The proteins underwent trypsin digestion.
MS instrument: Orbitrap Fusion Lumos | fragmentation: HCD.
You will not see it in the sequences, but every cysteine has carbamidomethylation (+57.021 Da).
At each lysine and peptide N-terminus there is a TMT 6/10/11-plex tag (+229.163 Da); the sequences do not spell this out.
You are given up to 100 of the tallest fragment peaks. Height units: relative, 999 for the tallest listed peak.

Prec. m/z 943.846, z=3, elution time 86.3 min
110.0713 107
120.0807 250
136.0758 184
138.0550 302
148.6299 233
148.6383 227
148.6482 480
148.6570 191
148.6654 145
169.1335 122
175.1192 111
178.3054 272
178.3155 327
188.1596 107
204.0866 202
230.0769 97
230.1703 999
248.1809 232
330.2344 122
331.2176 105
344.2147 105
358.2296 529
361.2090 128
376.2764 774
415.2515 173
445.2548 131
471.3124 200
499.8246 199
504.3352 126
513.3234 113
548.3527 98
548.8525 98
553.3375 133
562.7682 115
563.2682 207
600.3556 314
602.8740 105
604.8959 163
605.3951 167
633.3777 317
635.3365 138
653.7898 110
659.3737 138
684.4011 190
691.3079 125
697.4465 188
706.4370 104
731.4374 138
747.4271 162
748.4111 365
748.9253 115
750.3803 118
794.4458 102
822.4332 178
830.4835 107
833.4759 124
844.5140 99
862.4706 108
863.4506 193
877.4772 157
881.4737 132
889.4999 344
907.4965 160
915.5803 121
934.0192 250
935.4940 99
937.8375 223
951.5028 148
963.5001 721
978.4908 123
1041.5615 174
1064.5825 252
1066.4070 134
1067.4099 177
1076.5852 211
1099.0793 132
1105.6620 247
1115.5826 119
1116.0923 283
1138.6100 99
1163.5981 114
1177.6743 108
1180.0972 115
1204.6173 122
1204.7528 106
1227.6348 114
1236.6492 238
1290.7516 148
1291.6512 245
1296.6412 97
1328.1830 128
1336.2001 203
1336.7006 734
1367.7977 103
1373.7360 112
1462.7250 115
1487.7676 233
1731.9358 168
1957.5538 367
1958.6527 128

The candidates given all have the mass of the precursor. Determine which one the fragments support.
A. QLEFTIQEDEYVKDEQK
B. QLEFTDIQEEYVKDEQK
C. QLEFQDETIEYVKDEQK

Choice B (QLEFTDIQEEYVKDEQK). b and y ions that find a matching peak: 23 for A, 26 for B and 23 for C.

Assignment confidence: confident, 99%
Marked peaks:
mz,ion
230.1703,tag ion
376.2764,y1
963.5001,b6
358.2296,b1
748.4111,y4
633.3777,y3
600.3556,b3
1116.0923,y14²⁺ M+1
934.0192,y11²⁺
120.0807,F immonium
1105.6620,y5
1236.6492,y16²⁺
937.8375,parent-H2O³⁺
1076.5852,b7
471.3124,b2
684.4011,y7²⁺
136.0758,Y immonium
1041.5615,b13²⁺
747.4271,b4
877.4772,y10²⁺
553.3375,y5²⁺
1099.0793,b14²⁺
504.3352,y2
330.2344,a1
1115.5826,y14²⁺
1180.0972,y15²⁺
748.9253,y8²⁺
1462.7250,b10
1163.5981,b15²⁺
1227.6348,b16²⁺
602.8740,y6²⁺
1367.7977,y7